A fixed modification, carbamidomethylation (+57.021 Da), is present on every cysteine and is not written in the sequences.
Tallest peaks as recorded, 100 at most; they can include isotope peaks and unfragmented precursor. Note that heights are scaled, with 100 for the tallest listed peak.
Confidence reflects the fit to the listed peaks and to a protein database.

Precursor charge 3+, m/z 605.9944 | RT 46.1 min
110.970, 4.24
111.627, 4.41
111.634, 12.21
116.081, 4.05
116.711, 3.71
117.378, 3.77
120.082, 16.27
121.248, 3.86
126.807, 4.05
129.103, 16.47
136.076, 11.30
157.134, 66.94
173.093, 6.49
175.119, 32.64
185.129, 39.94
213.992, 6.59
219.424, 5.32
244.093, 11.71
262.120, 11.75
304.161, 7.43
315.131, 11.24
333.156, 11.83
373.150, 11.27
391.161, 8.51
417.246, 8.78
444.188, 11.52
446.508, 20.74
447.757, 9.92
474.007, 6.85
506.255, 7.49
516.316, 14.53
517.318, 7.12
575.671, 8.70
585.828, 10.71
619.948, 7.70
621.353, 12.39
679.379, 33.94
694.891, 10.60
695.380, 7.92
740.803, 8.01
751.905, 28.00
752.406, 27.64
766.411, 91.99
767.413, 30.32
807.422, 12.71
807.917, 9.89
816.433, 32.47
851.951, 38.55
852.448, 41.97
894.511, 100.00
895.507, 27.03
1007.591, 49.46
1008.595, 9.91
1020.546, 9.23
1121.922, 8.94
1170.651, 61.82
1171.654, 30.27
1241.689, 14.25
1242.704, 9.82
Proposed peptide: IAENFAYIKSYVLER
Confidence in the match: 0.99
Order not shown by the fragments: none
What each peak is: 120.082 [immonium F]; 136.076 [immonium Y]; 157.134 [a2]; 175.119 [y1]; 185.129 [b2]; 244.093 [int. EN]; 262.120 [int. NF]; 304.161 [y2]; 315.131 [int. AEN]; 333.156 [int. NFA]; 373.150 [int. ENF-H2O]; 391.161 [int. ENF]; 417.246 [y3]; 447.757 [y7++]; 516.316 [y4]; 517.318 [y4 isotope]; 585.828 [y9++]; 621.353 [y10++]; 679.379 [y5]; 694.891 [y11++]; 751.905 [y12++]; 752.406 [y12++ isotope]; 766.411 [y6]; 767.413 [y6 isotope]; 807.422 [y13-H2O++]; 807.917 [y13-H2O++ isotope]; 816.433 [y13++]; 851.951 [y14++]; 852.448 [y14++ isotope]; 894.511 [y7]; 895.507 [y7 isotope]; 1007.591 [y8]; 1008.595 [y8 isotope]; 1170.651 [y9]; 1171.654 [y9 isotope]; 1241.689 [y10]

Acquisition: The sample is from Homo sapiens. Peptides were produced with trypsin as the protease. Ions fragmented via HCD.